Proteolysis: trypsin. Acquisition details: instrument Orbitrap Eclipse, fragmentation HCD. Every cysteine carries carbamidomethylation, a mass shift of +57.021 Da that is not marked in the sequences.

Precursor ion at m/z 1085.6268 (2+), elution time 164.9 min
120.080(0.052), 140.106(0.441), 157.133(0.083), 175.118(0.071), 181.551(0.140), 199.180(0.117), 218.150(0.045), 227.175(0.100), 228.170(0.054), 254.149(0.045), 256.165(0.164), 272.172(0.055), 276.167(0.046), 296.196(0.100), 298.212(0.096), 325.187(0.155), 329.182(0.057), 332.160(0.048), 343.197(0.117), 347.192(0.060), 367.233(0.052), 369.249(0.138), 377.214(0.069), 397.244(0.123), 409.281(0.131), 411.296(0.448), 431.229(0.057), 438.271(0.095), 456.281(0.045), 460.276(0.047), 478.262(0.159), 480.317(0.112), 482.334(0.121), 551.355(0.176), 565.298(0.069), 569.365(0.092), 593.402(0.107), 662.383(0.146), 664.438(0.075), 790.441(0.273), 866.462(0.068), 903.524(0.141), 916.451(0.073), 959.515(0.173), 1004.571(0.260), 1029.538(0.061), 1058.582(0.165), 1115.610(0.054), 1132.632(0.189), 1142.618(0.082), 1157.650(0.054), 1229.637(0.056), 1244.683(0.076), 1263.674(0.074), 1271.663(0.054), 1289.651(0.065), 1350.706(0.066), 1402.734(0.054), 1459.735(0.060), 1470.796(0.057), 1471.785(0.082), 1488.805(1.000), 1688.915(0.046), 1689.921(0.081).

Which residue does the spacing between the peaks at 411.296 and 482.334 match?
Observed difference: 71.038. Matching residue: alanine (A). Residue mass: 71.037.

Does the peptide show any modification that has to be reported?
Yes. Mods: propionylation on K3.

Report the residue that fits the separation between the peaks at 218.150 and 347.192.
A difference of 129.042 is observed; it matches glutamate (E), residue mass 129.043.

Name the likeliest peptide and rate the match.
LLK(prop)ASIPFSVVGSNQLIEAK
Assignment confidence: 90%
Could also be: nothing close

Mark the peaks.
- 120.08: imm(F)
- 199.18: a2
- 218.15: y2
- 227.18: b2
- 228.17: internal K(prop)A-CO
- 256.17: internal K(prop)A
- 298.21: internal LK(prop)
- 325.19: internal K(prop)AS-H2O
- 329.18: y3-H2O
- 332.16: internal PFS
- 343.20: internal K(prop)AS
- 347.19: y3
- 369.25: internal LK(prop)A
- 411.30: b3
- 431.23: internal PFSV
- 456.28: internal LK(prop)AS
- 460.28: y4
- 482.33: b4
- 551.36: b5-H2O
- 569.37: b5
- 664.44: b6-H2O
- 790.44: b15-H2O^2
- 903.52: b17-H2O^2
- 959.52: y9
- 1058.58: y10
- 1157.65: y11
- 1244.68: y12
- 1470.80: y14-H2O
- 1471.79: y14-NH3
- 1488.81: y14
- 1688.92: y16
- 1689.92: y16 13C